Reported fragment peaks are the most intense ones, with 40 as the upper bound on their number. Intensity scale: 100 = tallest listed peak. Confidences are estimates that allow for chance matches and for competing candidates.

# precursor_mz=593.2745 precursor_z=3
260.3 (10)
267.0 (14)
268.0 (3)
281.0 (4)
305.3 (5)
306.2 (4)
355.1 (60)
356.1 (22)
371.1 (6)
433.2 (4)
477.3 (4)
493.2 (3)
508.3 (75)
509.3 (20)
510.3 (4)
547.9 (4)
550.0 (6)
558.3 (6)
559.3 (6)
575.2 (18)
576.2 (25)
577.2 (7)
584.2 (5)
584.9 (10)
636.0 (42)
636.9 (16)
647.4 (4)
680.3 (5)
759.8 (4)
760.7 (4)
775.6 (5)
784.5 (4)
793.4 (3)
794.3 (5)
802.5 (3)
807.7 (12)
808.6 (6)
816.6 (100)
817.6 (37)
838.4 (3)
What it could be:
- NSKHEELM[+15.9949]LGDPC[+47.9847]LK: 40%
Observed mass: 1776.802 Da
Peaks accounted for:
ion	m/z
b(14)++	816.6
y(4)+	508.3
b(11)++	636.0
y(4)+ iso1	509.3
y(2)+	260.3
y(6)+	680.3
y(7)+	793.4
b(7)+	838.4

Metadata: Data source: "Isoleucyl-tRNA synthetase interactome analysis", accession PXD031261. The origin of the sample is Homo sapiens. Recorded for this sample: strain: HEK293T; material: cells; extract: anti-Flag affinity purification eluate, in-gel tryptic digest. The protease used was trypsin. Fragment spectra were generated by CID and measured on Orbitrap Fusion Lumos. Fragment tolerance: 0.5 m/z.